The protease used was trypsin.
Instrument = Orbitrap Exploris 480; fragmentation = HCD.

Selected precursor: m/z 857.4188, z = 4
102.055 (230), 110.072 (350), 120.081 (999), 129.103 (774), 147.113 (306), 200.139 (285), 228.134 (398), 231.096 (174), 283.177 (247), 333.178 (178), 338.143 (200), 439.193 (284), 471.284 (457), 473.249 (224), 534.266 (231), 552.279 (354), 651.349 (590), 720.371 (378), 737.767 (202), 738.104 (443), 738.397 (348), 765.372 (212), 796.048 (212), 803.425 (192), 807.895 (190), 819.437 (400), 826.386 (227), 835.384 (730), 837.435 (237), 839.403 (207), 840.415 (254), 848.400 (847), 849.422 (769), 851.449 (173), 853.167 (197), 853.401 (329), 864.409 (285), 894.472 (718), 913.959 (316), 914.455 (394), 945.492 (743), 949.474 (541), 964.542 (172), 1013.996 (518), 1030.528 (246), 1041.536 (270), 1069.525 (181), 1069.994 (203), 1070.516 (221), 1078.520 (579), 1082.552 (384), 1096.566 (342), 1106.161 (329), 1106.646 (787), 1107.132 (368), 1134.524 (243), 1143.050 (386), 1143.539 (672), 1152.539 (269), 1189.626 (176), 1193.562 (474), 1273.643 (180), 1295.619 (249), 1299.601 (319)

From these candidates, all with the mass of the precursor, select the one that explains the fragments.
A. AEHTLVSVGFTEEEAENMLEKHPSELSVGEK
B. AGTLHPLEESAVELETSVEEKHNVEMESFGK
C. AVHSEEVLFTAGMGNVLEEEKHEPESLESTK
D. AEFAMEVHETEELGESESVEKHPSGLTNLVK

A; AEHTLVSVGFTEEEAENMLEKHPSELSVGEK. b and y ions matched to peaks: 22 for A, 2 for B, 1 for C and 2 for D.

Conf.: very high
Interpreted peaks: {"y1": 147.113, "y3": 333.178, "y9": 945.492, "y9++": 473.249, "y10": 1082.552, "y15++": 849.422, "y16++": 913.959, "y17++": 949.474, "y18++": 1013.996, "y19++": 1078.520, "y20++": 1143.050, "y21++": 1193.562, "y21+++": 796.048, "y23++": 1295.619, "b3": 338.143, "b4": 439.193, "b5": 552.279, "b6": 651.349, "b8": 837.435, "b9": 894.472, "b10": 1041.536, "b14++": 765.372, "y1-H2O": 129.103, "y15-H2O++": 840.415, "y19-H2O++": 1069.525, "y19-NH3++": 1069.994, "y20-NH3++": 1134.524, "b5-H2O": 534.266, "b7-H2O": 720.371, "b8-H2O": 819.437, "parent-NH3++++": 853.167, "Imm-E": 102.055, "Imm-H": 110.072, "Imm-F": 120.081, "y16++ M+1": 914.455}